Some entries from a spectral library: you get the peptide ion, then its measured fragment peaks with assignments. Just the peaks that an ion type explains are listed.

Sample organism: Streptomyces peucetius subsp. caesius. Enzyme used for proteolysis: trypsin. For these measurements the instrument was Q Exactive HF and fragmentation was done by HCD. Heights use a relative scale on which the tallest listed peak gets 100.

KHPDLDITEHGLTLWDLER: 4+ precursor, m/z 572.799
#1 158.093[5] y1-NH3
#2 159.092[99] Imm-W
#3 171.113[7] internal GL
#4 175.119[67] y1
#5 201.124[18] internal DL-CO
#6 213.087[9] internal PD
#7 215.139[10] internal IT
#8 229.118[9] internal DL
#9 248.150[8] b2-H2O
#10 249.135[7] b2-NH3
#11 266.161[31] b2
#12 287.135[9] y2-NH3
#13 304.162[15] y2
#14 351.166[20] y5-NH3^2
#15 417.246[71] y3
#16 441.197[10] internal PDLD
#17 515.249[9] y4-NH3
#18 532.273[100] y4
#19 622.308[6] b11^2
#20 678.851[6] b12^2
#21 706.351[8] b6
#22 718.353[53] y5
#23 831.429[6] y6
#24 1102.583[6] y9
Assignment confidence: confident

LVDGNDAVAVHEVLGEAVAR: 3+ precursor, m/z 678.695
#1 175.119[18] y1
#2 185.165[100] a2
#3 213.160[21] b2
#4 242.148[5] internal AVA
#5 246.158[6] y2
#6 267.109[8] internal HE
#7 287.100[9] internal DGN
#8 402.127[6] internal DGND
#9 416.262[12] y4
#10 540.794[14] y10^2
#11 602.325[18] y6
#12 675.384[7] y13^2
#13 710.894[8] y14^2
#14 715.409[30] y7
#15 814.477[22] y8
#16 911.461[14] y18^2
#17 943.514[32] y9
#18 1080.583[57] y10
#19 1179.644[18] y11
#20 1250.685[37] y12
#21 1349.747[10] y13
Assignment confidence: confident